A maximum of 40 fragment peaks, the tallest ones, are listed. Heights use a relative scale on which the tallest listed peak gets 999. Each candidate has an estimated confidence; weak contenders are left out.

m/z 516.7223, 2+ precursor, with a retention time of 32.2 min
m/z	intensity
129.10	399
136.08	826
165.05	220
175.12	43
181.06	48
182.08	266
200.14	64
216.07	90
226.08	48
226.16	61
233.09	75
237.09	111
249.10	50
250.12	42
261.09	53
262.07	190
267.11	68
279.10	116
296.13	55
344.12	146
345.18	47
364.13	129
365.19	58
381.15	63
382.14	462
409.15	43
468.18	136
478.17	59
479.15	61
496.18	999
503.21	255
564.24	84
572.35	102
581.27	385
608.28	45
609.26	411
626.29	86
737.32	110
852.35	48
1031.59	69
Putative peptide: DEHNIQNY [high]
Precursor error: -0.8 ppm
Organism: Homo sapiens
Precursor neutral mass: 1031.430 Da
Order not fixed by the main ion series: D1-H3
Fragment assignments: 136.08 is Y immonium, 182.08 is y1, 249.10 is internal-EH-H2O, 267.11 is internal-EH, 279.10 is y2-NH3, 296.13 is y2, 364.13 is b3-H2O, 365.19 is internal-HNI, 381.15 is internal-EHN, 382.14 is b3, 468.18 is a4, 478.17 is b4-H2O, 479.15 is b4-NH3, 496.18 is b4, 581.27 is a5, 609.26 is b5, 737.32 is b6

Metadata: Sample species: Homo sapiens. The sample: material: lung tumor tissue; clinical group: non-small cell lung carcinoma; extract: MHC class I immunoprecipitation (W6/32), eluted peptides. The experiment did not involve protease digestion of the sample. Mass spectrometer: orbitrap.